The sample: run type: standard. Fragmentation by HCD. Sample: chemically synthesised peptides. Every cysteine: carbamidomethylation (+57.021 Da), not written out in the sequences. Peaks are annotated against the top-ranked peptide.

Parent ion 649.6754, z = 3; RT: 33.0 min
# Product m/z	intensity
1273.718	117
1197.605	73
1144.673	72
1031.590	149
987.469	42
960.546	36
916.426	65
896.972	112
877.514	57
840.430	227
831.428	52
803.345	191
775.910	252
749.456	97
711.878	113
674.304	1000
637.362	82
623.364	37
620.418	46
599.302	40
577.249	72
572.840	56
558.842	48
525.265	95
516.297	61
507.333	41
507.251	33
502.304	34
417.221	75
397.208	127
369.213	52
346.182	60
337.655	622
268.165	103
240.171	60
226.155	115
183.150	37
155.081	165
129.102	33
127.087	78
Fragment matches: {"y3": 346.182, "y4": 417.221, "y5": 577.249, "y6": 674.304, "y6²⁺": 337.655, "y7": 803.345, "y8": 916.426, "y9": 987.469, "y11": 1197.605, "y11²⁺": 599.302, "y13²⁺": 711.878, "y15²⁺": 775.910, "y16²⁺": 840.430, "y17²⁺": 896.972, "b2": 155.081, "b3": 268.165, "b4": 397.208, "b6": 525.265, "b10": 960.546, "b11": 1031.590, "b11²⁺": 516.297, "b12": 1144.673, "b12²⁺": 572.840, "b13": 1273.718, "b13²⁺": 637.362, "y16-H2O²⁺": 831.428, "b6-H2O": 507.251, "a2": 127.087, "a3": 240.171, "a4": 369.213, "PK internal": 226.155}
Hits:
1. GPLEGAPKPIAIEPCAGNR [very strong]
Modified residues: only the fixed ones; Monoisotopic mass: 1946.0044 Da; Precursor error: -0.0 ppm; Intensity explained: 91%; Cleavages seen: 12 of 18